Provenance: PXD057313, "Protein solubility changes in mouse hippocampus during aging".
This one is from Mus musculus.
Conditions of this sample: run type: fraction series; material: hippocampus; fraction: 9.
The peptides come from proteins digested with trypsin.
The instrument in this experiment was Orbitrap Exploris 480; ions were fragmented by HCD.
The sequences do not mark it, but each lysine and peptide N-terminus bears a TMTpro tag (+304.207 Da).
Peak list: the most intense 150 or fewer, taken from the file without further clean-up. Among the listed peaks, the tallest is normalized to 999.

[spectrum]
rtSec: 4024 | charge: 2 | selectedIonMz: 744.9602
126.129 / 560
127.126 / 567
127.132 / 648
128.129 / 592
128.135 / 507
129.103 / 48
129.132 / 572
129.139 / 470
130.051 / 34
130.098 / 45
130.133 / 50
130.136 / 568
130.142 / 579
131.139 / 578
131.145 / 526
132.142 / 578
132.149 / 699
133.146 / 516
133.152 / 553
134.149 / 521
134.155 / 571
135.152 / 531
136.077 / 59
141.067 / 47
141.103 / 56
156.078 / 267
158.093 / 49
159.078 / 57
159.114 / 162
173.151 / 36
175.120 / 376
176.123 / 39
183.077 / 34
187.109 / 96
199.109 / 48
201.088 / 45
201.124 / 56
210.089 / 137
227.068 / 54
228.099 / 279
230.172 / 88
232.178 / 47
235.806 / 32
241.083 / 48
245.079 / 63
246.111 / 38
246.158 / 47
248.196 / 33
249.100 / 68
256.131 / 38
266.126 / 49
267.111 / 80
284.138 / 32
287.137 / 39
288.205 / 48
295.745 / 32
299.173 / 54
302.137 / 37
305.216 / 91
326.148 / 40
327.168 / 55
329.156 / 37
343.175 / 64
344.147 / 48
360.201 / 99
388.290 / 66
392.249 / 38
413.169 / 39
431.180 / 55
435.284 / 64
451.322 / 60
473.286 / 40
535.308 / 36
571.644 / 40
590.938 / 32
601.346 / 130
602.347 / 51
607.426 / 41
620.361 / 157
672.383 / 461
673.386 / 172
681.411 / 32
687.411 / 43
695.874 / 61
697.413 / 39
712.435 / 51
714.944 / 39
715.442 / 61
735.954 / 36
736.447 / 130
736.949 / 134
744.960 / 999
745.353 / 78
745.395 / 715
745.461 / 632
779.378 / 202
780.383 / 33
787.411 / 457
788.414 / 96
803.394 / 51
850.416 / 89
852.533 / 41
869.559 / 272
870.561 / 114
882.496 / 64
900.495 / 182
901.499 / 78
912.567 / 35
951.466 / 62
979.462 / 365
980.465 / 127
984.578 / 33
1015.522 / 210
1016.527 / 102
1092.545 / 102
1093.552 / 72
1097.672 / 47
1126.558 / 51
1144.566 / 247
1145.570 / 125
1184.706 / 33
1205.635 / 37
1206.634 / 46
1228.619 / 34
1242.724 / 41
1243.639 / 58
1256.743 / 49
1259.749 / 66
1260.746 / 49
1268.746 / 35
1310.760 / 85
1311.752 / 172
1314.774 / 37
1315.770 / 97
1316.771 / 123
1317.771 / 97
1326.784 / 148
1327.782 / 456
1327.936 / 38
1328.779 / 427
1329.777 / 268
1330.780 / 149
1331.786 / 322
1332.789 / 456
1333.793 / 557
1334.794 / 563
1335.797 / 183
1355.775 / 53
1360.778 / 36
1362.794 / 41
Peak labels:
* 126.13 = tag reporter
* 127.13 = tag reporter
* 127.13 = tag reporter
* 128.13 = tag reporter
* 128.14 = tag reporter
* 129.13 = tag reporter
* 129.14 = tag reporter
* 130.13 = tag reporter
* 130.14 = tag reporter
* 130.14 = tag reporter
* 131.14 = tag reporter
* 131.15 = tag reporter
* 132.14 = tag reporter
* 132.15 = tag reporter
* 133.15 = tag reporter
* 133.15 = tag reporter
* 134.15 = tag reporter
* 134.16 = tag reporter
* 135.15 = tag reporter
* 136.08 = imm Y
* 158.09 = y1-NH3
* 175.12 = y1
* 176.12 = y1 isotope
* 305.22 = intact tag
* 392.25 = b1
* 435.28 = y4++
* 607.43 = y2
* 620.36 = b3
* 735.95 = prec-H2O++
* 736.45 = prec-NH3++
* 736.95 = prec-NH3++ isotope
* 744.96 = prec++
* 745.46 = prec++ isotope
* 852.53 = y4-NH3
* 869.56 = y4
* 870.56 = y4 isotope
* 882.50 = b5
* 984.58 = y5
* 1097.67 = y6
Peptide matches:
  SLDYVKR	75%